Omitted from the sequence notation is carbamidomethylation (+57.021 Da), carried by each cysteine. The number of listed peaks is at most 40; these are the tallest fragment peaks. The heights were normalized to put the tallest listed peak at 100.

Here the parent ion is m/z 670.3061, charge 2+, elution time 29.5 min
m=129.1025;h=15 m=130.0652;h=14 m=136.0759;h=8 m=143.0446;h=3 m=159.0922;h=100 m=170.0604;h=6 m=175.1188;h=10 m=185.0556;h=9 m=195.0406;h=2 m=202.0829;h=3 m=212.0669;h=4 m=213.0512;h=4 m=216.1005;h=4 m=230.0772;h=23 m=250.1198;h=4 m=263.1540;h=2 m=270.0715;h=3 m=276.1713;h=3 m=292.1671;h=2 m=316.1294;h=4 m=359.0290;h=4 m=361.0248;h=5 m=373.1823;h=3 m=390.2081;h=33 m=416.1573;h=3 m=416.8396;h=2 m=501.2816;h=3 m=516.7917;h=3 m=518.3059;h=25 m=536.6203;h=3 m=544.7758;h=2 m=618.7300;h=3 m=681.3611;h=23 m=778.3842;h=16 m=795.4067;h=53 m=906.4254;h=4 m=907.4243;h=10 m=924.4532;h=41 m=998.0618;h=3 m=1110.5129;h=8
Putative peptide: DNWENYKGGTR (prob. 99%)
Mods: none | Formula: C57H82N18O20 | Calculated mass: 1338.5953 Da | Intensity explained: 81% | Bond coverage: 8 of 10 | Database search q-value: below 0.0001
Annotated peaks:
m=129.1025;h=15[unassigned] m=130.0652;h=14[unassigned] m=136.0759;h=8[imm(Y)] m=143.0446;h=3[unassigned] m=159.0922;h=100[imm(W)] m=170.0604;h=6[unassigned] m=175.1188;h=10[y1+] m=185.0556;h=9[unassigned] m=195.0406;h=2[unassigned] m=202.0829;h=3[a2+] m=212.0669;h=4[b2-H2O+] m=213.0512;h=4[b2-NH3+] m=216.1005;h=4[unassigned] m=230.0772;h=23[b2+] m=250.1198;h=4[unassigned] m=263.1540;h=2[unassigned] m=270.0715;h=3[unassigned] m=276.1713;h=3[y2+] m=292.1671;h=2[int YK] m=316.1294;h=4[int WE] m=359.0290;h=4[unassigned] m=361.0248;h=5[unassigned] m=373.1823;h=3[y4-NH3+] m=390.2081;h=33[y4+] m=416.1573;h=3[b3+] m=416.8396;h=2[unassigned] m=501.2816;h=3[y5-NH3+] m=516.7917;h=3[unassigned] m=518.3059;h=25[y5+] m=536.6203;h=3[unassigned] m=544.7758;h=2[unassigned] m=618.7300;h=3[unassigned] m=681.3611;h=23[y6+] m=778.3842;h=16[y7-NH3+] m=795.4067;h=53[y7+] m=906.4254;h=4[y8-H2O+] m=907.4243;h=10[y8-NH3+] m=924.4532;h=41[y8+] m=998.0618;h=3[unassigned] m=1110.5129;h=8[y9+]

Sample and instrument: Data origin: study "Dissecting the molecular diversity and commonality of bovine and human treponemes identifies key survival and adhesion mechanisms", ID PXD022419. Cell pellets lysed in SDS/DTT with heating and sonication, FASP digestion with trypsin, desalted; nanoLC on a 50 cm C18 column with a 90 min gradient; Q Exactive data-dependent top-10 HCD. Sample details: material: cell pellet. enzyme=trypsin. Note that the instrument was Q Exactive.